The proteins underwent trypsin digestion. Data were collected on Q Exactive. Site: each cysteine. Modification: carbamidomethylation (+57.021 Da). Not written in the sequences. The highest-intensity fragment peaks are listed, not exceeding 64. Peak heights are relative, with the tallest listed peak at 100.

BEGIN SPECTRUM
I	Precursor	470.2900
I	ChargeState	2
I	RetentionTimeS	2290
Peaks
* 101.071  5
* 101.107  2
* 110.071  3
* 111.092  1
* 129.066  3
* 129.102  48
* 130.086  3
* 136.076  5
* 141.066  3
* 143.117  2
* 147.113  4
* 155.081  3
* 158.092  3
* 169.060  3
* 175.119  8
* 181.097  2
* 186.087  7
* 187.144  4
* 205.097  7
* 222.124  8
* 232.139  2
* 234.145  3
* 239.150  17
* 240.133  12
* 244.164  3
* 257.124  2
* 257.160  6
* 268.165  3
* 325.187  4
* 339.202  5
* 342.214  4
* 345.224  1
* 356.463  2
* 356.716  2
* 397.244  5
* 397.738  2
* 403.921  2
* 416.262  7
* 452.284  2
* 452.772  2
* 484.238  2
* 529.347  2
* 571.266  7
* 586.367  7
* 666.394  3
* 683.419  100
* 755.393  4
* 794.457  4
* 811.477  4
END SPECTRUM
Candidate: KQPGIAIGR 0.99
Modifications: none
Calculated monoisotopic mass: 938.5661 Da
Bond coverage: 8 of 8
Measured neutral mass: 938.565 Da
Order not fixed by the main ion series: none
Assigned peaks:
  101.071 immonium Q
  101.107 a1
  155.081 int. PG
  158.092 y1-NH3
  175.119 y1
  232.139 y2
  239.150 b2-H2O
  240.133 b2-NH3
  257.160 b2
  268.165 int. PGI
  339.202 int. PGIA
  342.214 y7++
  345.224 y3
  416.262 y4
  452.284 int. PGIAI
  529.347 y5
  586.367 y6
  666.394 y7-NH3
  683.419 y7
  794.457 y8-NH3
  811.477 y8